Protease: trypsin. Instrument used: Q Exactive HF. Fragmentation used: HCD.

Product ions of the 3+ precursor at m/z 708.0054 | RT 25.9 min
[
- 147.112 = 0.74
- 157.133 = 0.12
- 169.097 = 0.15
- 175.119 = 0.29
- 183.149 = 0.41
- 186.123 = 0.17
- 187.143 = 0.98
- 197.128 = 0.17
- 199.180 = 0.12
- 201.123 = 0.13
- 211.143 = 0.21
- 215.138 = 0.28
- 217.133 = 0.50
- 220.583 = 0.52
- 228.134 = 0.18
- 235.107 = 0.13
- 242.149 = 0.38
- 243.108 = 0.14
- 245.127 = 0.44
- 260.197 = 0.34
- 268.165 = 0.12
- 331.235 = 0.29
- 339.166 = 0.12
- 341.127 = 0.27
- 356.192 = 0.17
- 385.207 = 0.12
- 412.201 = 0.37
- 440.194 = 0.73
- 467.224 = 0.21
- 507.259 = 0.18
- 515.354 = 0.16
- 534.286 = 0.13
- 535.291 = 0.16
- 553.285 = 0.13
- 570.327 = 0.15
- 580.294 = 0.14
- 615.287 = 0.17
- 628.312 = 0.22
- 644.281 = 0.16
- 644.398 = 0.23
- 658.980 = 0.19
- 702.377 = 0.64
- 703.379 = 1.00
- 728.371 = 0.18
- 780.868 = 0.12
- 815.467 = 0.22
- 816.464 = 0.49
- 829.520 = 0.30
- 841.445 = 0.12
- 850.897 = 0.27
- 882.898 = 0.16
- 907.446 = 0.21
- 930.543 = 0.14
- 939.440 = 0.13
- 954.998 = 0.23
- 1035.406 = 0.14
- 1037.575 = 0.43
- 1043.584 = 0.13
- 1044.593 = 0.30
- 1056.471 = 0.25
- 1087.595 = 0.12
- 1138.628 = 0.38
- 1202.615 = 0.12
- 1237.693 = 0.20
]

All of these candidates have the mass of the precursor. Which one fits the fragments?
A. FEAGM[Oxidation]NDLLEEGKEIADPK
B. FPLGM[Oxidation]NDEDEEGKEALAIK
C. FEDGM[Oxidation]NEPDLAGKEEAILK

B, sequence FPLGM[Oxidation]NDEDEEGKEALAIK. b and y ions that find a matching peak: 1 for A, 12 for B and 3 for C.

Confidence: secure
Peak identities: 147.11 y1, 217.13 a2, 245.13 b2, 260.20 y2, 268.17 int PLG, 331.24 y3, 385.21 int EALA, 515.35 y5, 535.29 y10-H2O++, 644.40 y6, 658.98 y18+++, 780.87 y14++, 850.90 y16-CH4SO++, 882.90 y16++, 907.45 y17-CH4SO++, 939.44 y17++, 1035.41 b9, 1087.60 y10, 1202.62 y11